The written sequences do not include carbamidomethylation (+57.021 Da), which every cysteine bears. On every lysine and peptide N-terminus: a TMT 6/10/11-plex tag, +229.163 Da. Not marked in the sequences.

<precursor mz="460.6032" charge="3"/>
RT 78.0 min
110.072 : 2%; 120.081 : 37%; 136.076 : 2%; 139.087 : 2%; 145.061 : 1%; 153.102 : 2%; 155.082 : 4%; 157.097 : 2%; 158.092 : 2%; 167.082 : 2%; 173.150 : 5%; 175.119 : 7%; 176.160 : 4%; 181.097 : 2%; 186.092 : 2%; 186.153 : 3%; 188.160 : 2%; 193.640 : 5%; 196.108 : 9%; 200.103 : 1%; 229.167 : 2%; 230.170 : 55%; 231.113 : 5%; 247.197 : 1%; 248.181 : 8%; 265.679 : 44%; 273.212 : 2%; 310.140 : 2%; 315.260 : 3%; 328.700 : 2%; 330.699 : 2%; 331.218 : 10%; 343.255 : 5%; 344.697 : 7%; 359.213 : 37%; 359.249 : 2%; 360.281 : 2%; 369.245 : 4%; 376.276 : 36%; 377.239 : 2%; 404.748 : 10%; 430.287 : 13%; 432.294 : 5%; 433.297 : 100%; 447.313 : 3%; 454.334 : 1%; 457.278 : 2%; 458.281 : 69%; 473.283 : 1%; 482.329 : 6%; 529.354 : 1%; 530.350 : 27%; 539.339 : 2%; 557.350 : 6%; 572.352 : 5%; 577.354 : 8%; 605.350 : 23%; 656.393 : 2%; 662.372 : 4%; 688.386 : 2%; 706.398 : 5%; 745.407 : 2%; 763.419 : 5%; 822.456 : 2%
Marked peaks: 120.081 (imm(F)) | 145.061 (int(GS)) | 155.082 (int(PG)) | 230.170 (whole tag) | 265.679 (y3++) | 328.700 (y5-H2O++) | 331.218 (a1) | 359.213 (b1) | 359.249 (y1-NH3) | 376.276 (y1) | 430.287 (a2) | 433.297 (y2) | 458.281 (b2) | 530.350 (y3) | 577.354 (a3) | 605.350 (b3) | 656.393 (y5-H2O) | 688.386 (b4-H2O) | 706.398 (b4) | 745.407 (b5-H2O) | 763.419 (b5)
Peptide matches:
- EVFTGSPGK (0.99)
Modified residues: only the fixed ones
Elemental formula: C57[13C]8H104N12[15N]2O18
Matched intensity: 76%
Backbone bonds with an ion: 8 of 8
From protein: ATP synthase subunit beta, chloroplastic (atpB, Q4G3C8)
Position in protein: 422-430
Neutral mass: 1378.788 Da
Termini: one end was not made by the enzyme

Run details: Proteins were subjected to digestion with trypsin. Spectra were acquired by HCD fragmentation; the instrument was Q Exactive HF.